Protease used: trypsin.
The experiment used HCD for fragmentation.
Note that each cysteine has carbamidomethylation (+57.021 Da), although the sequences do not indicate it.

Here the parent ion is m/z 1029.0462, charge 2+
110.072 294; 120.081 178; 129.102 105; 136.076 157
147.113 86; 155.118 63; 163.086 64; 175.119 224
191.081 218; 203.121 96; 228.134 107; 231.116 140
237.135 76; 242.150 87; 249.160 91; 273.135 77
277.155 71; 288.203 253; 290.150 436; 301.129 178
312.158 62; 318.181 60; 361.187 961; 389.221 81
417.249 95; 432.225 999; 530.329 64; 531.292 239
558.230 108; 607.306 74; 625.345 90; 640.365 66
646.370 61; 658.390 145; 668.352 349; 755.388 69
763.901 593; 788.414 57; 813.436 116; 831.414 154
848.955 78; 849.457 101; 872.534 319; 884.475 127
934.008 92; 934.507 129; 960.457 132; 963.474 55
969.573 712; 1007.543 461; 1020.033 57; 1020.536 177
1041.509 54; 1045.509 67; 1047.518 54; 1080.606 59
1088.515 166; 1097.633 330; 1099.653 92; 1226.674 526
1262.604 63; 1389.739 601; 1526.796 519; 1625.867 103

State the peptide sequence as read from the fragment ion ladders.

Precursor m/z 1029.0462 at 2+ works out to 2056.078 Da neutral mass.

y ladder from the C-terminus, baseline water + proton = 19.018:
y1 175.119: +156.101 = R
y2 288.203: +113.084 = L/I
y3 417.249: +129.046 = E
y4 530.329: +113.080 = L/I
y5 658.390: +128.061 = Q
y? 969.573: +311.183 = a gap (residues unknown)
y? 1097.633: +128.060 = Q
y? 1226.674: +129.041 = E
y? 1389.739: +163.065 = Y
y? 1526.796: +137.057 = H
y? 1625.867: +99.071 = V
Difference between MH+ and the last y ion: 431.22 = a gap (residues unknown)

b ions: N-terminus first, starting mass one proton (1.007):
b1 191.081: +190.074 = F with the terminal +43.01
b2 290.150: +99.069 = V
b3 361.187: +71.037 = A
b4 432.225: +71.038 = A
b5 531.292: +99.067 = V
b6 668.352: +137.060 = H
b7 831.414: +163.062 = Y
b8 960.457: +129.043 = E
b9 1088.515: +128.058 = Q

What the steps support is [+43.0058]-FVAAVHYEQ[311.183]QLELR; they leave the rest open. Mass does not tell L from I, so L stands for either.

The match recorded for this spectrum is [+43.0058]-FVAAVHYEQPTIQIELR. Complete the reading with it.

Gap 311.183 -> PTI (311.185)
Calculated mass 2056.074 Da; observed 2056.078 Da.

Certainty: 99%
Assigned peaks:
- 110.072: H immonium
- 120.081: F immonium
- 136.076: Y immonium
- 163.086: a1
- 175.119: y1
- 191.081: b1
- 237.135: internal VH
- 242.150: internal IQ
- 273.135: internal HY-CO
- 288.203: y2
- 290.150: b2
- 301.129: internal HY
- 361.187: b3
- 417.249: y3
- 432.225: b4
- 530.329: y4
- 531.292: b5
- 558.230: internal HYEQ
- 658.390: y5
- 668.352: b6
- 763.901: y12²⁺
- 813.436: y13²⁺
- 831.414: b7
- 848.955: y14²⁺
- 849.457: y14²⁺+i
- 884.475: y15²⁺
- 934.008: y16²⁺
- 934.507: y16²⁺+i
- 960.457: b8
- 969.573: y8
- 1020.033: precursor-H2O²⁺
- 1020.536: precursor-NH3²⁺
- 1080.606: y9-NH3
- 1088.515: b9
- 1097.633: y9
- 1226.674: y10
- 1389.739: y11
- 1526.796: y12
- 1625.867: y13